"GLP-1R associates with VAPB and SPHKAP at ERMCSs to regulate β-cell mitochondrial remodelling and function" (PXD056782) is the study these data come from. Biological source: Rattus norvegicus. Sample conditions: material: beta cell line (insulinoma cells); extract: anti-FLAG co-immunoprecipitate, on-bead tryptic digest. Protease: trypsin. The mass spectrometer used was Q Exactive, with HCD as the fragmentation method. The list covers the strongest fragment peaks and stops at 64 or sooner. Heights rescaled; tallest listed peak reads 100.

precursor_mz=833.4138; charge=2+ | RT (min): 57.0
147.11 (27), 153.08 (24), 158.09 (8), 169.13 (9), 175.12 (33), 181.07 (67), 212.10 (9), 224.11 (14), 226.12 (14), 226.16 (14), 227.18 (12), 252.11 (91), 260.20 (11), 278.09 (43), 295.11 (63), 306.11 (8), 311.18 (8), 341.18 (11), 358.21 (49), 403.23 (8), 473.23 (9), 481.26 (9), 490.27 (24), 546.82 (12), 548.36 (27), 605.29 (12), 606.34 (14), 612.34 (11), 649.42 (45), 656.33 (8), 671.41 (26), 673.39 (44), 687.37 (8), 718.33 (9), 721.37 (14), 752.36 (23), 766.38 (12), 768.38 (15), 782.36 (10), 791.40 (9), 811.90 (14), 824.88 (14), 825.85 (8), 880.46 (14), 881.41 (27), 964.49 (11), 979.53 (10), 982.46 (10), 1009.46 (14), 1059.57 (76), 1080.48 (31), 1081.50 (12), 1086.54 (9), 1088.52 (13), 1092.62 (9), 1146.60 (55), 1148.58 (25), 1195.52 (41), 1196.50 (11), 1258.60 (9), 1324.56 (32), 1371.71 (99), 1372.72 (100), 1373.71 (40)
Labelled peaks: 147.11 -> y1 | 153.08 -> a1 | 181.07 -> b1 | 260.20 -> y2 | 278.09 -> b2-NH3 | 295.11 -> b2 | 473.23 -> b8++ | 606.34 -> y6 | 721.37 -> y7 | 1059.57 -> y10 | 1146.60 -> y11 | 1371.71 -> y13 | 1372.72 -> y13 iso1
Call: [Carbamyl]-HNPQSPLQDSSATLK
Match probability: 85%
Also possible: none
Mods: carbamylation on the N-terminus; Formula: C69H112N22O26; Theoretical neutral mass: 1664.8118 Da; Mass error: +0.7 ppm; Explained intensity: 39%; Backbone bonds with an ion: 8 of 14; Protein: Protein deacetylase HDAC6 (Hdac6, A0A8I6GM68); Precursor neutral mass: 1664.813 Da; Stretches of unproven order: P3-Q4, P6-Q8, S10-T13